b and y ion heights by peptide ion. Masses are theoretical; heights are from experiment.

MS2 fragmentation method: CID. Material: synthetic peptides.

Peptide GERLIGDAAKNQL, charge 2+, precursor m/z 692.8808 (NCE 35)
260.16	4.00 "y2"
313.68	2.00 "b6 2+"
322.69	2.00 "y6 2+"
343.17	7.00 "b3"
371.20	4.00 "b7 2+"
374.20	10.00 "y3"
380.20	1.00 "y7 2+"
406.72	1.00 "b8 2+"
408.71	2.00 "y8 2+"
442.24	5.00 "b9 2+"
456.26	9.00 "b4"
502.30	18.01 "y4"
506.28	7.00 "b10 2+"
563.30	37.01 "b11 2+"
569.34	43.99 "b5"
573.34	26.00 "y5"
599.85	31.01 "y11 2+"
626.36	18.01 "b6"
627.33	83.98 "b12 2+"
644.37	77.98 "y6"
664.37	30.00 "y12 2+"
741.39	100.00 "b7"
759.40	10.00 "y7"
812.43	31.01 "b8"
816.42	29.00 "y8"
883.46	64.01 "b9"
929.51	18.01 "y9"
1011.56	79.98 "b10"
1042.59	16.00 "y10"
1125.60	16.00 "b11"

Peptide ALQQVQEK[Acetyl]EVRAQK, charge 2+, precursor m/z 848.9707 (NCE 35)
275.17	1.00 "y2"
313.19	7.00 "b3"
346.21	10.00 "y3"
441.25	12.00 "b4"
484.26	6.00 "b8 2+"
502.31	52.00 "y4"
540.31	24.00 "b5"
579.32	3.00 "y9 2+"
598.32	1.00 "b10 2+"
601.38	37.01 "y5"
628.85	7.00 "y10 2+"
668.37	8.00 "b6"
676.37	12.00 "b11 2+"
692.88	13.00 "y11 2+"
711.89	9.00 "b12 2+"
730.42	39.99 "y6"
756.91	37.99 "y12 2+"
775.92	9.00 "b13 2+"
797.42	11.00 "b7"
813.45	10.00 "y13 2+"
900.53	54.98 "y7"
967.52	14.00 "b8"
1029.57	52.00 "y8"
1096.56	18.01 "b9"
1157.63	100.00 "y9"
1195.63	18.99 "b10"
1256.70	41.99 "y10"
1351.73	31.01 "b11"
1384.75	22.00 "y11"
1422.77	15.00 "b12"
1512.81	2.00 "y12"
1550.83	12.00 "b13"

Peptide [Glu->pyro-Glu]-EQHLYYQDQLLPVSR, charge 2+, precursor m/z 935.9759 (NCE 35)
361.22	2.00 "y3"
377.16	32.01 "b3"
458.27	100.00 "y4"
490.24	37.01 "b4"
571.36	31.01 "y5"
653.30	37.99 "b5"
684.44	10.00 "y6"
812.50	29.00 "y7"
816.37	36.01 "b6"
927.53	28.00 "y8"
944.43	7.00 "b7"
1055.58	26.00 "y9"
1059.45	24.00 "b8"
1187.51	12.00 "b9"
1218.65	56.98 "y10"
1300.60	34.01 "b10"
1381.71	48.00 "y11"
1413.68	77.00 "b11"
1494.80	8.00 "y12"
1609.80	3.00 "b13"